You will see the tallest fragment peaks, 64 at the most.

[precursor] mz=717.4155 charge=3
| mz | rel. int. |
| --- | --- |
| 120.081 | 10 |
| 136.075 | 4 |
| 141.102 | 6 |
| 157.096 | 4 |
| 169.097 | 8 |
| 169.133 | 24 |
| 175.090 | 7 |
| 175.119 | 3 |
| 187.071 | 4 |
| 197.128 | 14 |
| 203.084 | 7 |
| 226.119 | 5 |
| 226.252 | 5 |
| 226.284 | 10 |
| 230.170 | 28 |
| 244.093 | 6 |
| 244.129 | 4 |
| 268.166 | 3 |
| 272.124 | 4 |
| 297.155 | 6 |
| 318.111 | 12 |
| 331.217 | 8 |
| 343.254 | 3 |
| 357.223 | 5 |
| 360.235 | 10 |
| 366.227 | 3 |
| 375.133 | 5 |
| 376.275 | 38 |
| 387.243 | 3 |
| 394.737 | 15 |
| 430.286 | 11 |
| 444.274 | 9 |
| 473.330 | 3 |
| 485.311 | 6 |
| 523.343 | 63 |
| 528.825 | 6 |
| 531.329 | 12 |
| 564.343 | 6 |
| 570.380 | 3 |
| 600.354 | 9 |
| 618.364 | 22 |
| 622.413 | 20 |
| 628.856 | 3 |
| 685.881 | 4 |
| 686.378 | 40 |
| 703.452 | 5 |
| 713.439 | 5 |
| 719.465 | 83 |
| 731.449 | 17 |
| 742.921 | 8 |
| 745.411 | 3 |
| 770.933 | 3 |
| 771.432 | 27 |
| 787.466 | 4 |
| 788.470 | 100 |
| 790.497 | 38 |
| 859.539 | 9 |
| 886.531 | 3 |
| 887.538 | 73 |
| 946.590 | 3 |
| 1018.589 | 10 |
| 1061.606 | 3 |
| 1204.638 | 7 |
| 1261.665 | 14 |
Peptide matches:
  (+229.16)-TVTSLGVMADGVAPVFK(+229.16): secure, 99%
Mods: a TMT 6/10/11-plex tag on the N-terminus and a TMT 6/10/11-plex tag on K17 | Molecular formula: C92[13C]8H166N20[15N]2O27S | Calculated mass: 2149.2223 Da | Bonds covered: 14 of 16 | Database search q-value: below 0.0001 | Species: Homo sapiens | Neutral mass: 2149.225 Da
Peak annotations: imm F (120.081), int AP-CO (141.102), int GV (157.096), int AP (169.097), int PV-CO (169.133), int MA-CO (175.090), int AD (187.071), int PV (197.128), int MA (203.084), cleaved tag (230.170), int ADG (244.093), int VAP (268.166), int DGV (272.124), int MAD (318.111), b1 (331.217), y4++ (360.235), int MADG (375.133), y1 (376.275), y5-NH3++ (387.243), b2 (430.286), y2 (523.343), b3 (531.329), b4-H2O (600.354), b4 (618.364), y3 (622.413), a5 (703.452), b5-H2O (713.439), y4 (719.465), b5 (731.449), b6 (788.470), y5 (790.497), a7 (859.539), b7 (887.538), y7 (946.590), b10 (1204.638), b11 (1261.665)

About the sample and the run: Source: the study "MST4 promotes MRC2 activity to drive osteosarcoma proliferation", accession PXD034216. The sample material stems from Homo sapiens. Conditions of this sample: strain: SaOS-2; material: osteosarcoma cells; tmt mix: MST4 overexpression and empty vector control, three replicates each. Proteolysis: trypsin. Which instrument and fragmentation? Orbitrap Fusion and HCD.